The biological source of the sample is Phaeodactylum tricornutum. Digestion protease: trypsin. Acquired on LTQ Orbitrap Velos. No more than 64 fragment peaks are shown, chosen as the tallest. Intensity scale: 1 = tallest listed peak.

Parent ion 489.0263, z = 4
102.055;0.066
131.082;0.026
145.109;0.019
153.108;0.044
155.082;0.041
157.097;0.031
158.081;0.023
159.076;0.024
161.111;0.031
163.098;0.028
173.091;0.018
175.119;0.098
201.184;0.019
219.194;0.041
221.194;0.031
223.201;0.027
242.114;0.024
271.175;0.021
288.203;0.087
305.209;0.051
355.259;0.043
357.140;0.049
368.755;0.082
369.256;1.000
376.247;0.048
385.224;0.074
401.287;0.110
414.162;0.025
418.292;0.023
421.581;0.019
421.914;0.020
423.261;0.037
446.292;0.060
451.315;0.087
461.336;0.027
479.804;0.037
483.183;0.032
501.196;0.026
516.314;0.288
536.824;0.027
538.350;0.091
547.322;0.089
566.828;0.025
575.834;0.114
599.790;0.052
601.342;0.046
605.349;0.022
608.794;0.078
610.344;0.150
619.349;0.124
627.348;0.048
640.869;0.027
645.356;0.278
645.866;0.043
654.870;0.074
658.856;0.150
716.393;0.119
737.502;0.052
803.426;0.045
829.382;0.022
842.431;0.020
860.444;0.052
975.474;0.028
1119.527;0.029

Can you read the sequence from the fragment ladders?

At charge 4+, a precursor m/z of 489.0263 gives a neutral mass of 1952.076 Da.

Start at 19.018 (water plus a proton) and follow the y series from the C-terminus:
y1 175.119: +156.101 = R
y2 288.203: +113.084 = L/I
y3 401.287: +113.084 = L/I
y4 516.314: +115.027 = D
y5 645.356: +129.042 = E
y6 716.393: +71.037 = A
y7 803.426: +87.033 = S
y8 860.444: +57.018 = G
y9 975.474: +115.030 = tentatively D
y11 1119.527: +144.053 = a gap that may be G + S (this step gives no order)
From the final y ion to the full peptide (MH+): 833.56 = a gap that may be K(+304.21) + P, after taking off the terminal +304.21 (this step gives no order)

Combined: (833.56 Da)(144.053 Da)(115.030 Da)GSAEDLLR. These steps give only the mass of each gap. L = Leu or Ile.

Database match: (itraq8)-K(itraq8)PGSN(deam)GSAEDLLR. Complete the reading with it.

833.56: (itraq8)-K(itraq8)P, 833.558 by calculation
144.053: GS, 144.053 by calculation
115.030: N(deam), 115.027 by calculation
Total: 1952.079 Da calculated, 1952.076 Da from the precursor.

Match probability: 0.99
Assigned peaks:
102.055  imm. E
131.082  SA-CO internal
155.082  PG internal
159.076  SA internal
175.119  y1
242.114  PGS internal
271.175  y2-NH3
288.203  y2
357.140  PGSN(deam) internal
369.256  b1(2+)
401.287  y3
414.162  PGSN(deam)G internal
446.292  b3(2+)
501.196  PGSN(deam)GS internal
516.314  y4
547.322  b5(2+)
566.828  b6-H2O(2+)
575.834  b6(2+)
599.790  y12-H2O(2+)
608.794  y12(2+)
610.344  b7-H2O(2+)
619.349  b7(2+)
627.348  y5-H2O
645.356  y5
645.866  b8-H2O(2+)
654.870  b8(2+)
716.393  y6
803.426  y7
842.431  y8-H2O
860.444  y8
975.474  y9
1119.527  y11